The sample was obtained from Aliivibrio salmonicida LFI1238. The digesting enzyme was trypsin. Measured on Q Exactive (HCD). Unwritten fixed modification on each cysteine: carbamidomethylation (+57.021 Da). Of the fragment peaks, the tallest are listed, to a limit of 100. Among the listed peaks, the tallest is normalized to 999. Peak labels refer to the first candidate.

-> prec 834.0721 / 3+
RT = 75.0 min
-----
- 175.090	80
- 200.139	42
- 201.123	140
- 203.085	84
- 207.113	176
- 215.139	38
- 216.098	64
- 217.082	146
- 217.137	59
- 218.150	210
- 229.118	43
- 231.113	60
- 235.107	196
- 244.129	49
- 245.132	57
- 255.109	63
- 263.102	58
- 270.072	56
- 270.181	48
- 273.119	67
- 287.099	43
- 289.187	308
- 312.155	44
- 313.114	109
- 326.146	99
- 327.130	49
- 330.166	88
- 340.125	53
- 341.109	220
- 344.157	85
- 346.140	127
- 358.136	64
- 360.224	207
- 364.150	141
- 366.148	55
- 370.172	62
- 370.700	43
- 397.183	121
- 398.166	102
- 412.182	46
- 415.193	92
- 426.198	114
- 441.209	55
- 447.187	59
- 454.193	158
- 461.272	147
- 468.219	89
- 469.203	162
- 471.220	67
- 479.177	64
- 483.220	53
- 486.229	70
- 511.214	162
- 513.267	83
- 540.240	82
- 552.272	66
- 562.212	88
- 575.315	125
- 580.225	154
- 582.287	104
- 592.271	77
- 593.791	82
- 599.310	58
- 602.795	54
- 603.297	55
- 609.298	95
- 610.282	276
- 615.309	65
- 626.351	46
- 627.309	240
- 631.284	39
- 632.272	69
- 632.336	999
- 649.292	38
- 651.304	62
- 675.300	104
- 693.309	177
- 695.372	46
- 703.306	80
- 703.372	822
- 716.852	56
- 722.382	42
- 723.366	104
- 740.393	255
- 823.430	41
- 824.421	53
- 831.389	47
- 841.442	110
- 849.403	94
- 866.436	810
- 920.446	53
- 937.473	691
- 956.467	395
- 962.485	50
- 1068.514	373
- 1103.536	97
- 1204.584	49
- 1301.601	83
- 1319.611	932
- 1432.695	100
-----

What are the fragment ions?
175.090 (int MA-CO), 200.139 (y2-H2O), 201.123 (y2-NH3), 203.085 (int MA), 207.113 (int AY-CO), 215.139 (int IT), 216.098 (int NT), 217.082 (int TD), 217.137 (int IM-CO), 218.150 (y2), 229.118 (int DI), 235.107 (int AY), 244.129 (int TAA), 245.132 (int IM), 255.109 (int GNT-H2O), 263.102 (int DF), 270.072 (b3-NH3), 270.181 (int LGV), 273.119 (int GNT), 287.099 (b3), 289.187 (y3), 312.155 (int ITD-H2O), 330.166 (int ITD), 340.125 (b4-H2O), 341.109 (b4-NH3), 344.157 (int AGNT), 346.140 (int TDF-H2O), 358.136 (b4), 360.224 (y4), 364.150 (int TDF), 366.148 (int MAY), 454.193 (b5-NH3), 461.272 (y5), 471.220 (b5), 479.177 (int DFTD), 511.214 (b6-NH3), 575.315 (y6), 609.298 (b7-H2O), 610.282 (b7-NH3), 615.309 (y7-NH3), 627.309 (b7), 632.336 (y7), 703.372 (y8), 722.382 (b8-H2O), 723.366 (b8-NH3), 740.393 (b8), 823.430 (b9-H2O), 824.421 (b9-NH3), 841.442 (b9), 849.403 (y9-NH3), 866.436 (y9), 920.446 (y10-NH3), 937.473 (y10), 956.467 (b10), 1068.514 (y11), 1103.536 (b11), 1204.584 (b12), 1301.601 (b13-H2O), 1319.611 (b13), 1432.695 (b14)

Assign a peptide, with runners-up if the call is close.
{"NDGALGVITDFTDIMAYAGNTAAAK": 0.99}

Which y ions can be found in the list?
y2, y3, y4, y5, y6, y7, y8, y9, y10 and y11.

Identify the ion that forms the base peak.
The peak at m/z 632.336 belongs to y7, i.e. the last 7 residues (GNTAAAK), charge 1+.

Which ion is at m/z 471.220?
The annotation at m/z 471.220 is b5, which stands for the first 5 residues (NDGAL), charge 1+.